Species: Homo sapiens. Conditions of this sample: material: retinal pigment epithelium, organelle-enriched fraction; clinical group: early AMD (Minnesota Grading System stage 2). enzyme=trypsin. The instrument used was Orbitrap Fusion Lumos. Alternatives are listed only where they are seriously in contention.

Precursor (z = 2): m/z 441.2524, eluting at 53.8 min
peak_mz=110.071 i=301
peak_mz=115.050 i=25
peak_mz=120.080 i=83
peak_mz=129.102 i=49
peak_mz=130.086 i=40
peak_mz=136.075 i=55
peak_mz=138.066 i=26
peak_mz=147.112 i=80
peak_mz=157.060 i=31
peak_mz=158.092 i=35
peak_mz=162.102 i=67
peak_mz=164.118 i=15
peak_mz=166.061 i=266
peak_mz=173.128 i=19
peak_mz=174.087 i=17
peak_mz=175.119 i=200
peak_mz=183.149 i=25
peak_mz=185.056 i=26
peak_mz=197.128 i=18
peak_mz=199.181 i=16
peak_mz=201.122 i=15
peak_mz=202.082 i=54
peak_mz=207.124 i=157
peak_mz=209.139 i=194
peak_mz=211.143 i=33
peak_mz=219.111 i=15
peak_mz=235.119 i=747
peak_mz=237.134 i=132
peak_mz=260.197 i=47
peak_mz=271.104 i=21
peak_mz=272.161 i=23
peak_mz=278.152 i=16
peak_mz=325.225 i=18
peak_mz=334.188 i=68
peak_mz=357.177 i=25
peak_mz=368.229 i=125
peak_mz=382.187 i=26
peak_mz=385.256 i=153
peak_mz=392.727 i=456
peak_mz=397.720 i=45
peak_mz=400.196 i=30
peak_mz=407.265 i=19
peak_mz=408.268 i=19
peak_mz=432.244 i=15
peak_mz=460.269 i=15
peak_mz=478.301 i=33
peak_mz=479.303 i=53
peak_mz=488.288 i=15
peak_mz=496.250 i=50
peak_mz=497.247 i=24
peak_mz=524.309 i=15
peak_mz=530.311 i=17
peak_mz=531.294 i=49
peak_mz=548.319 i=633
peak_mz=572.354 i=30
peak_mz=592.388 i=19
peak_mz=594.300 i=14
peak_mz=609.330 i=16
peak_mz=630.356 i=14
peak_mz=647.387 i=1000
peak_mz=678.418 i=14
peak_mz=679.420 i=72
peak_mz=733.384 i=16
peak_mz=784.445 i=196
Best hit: PHVYPIR (very strong, 99%)
Formula: C42H64N12O9 | Monoisotopic mass: 880.4919 Da | Precursor error: -1.9 ppm | Matched intensity: 76% | Organism: Homo sapiens | Observed mass: 880.490 Da | Cleavage: one end was not made by the enzyme
Annotated peaks:
* 110.071 = H immonium
* 136.075 = Y immonium
* 158.092 = y1-NH3
* 175.119 = y1
* 183.149 = internal PI-CO
* 207.124 = a2
* 209.139 = internal HV-CO
* 211.143 = internal PI
* 235.119 = b2
* 237.134 = internal HV
* 334.188 = b3
* 368.229 = y3-NH3
* 385.256 = y3
* 392.727 = y6(2+)
* 400.196 = internal HVY
* 432.244 = precursor-H2O(2+)
* 497.247 = b4
* 530.311 = y4-H2O
* 531.294 = y4-NH3
* 548.319 = y4
* 594.300 = b5
* 630.356 = y5-NH3
* 647.387 = y5
* 784.445 = y6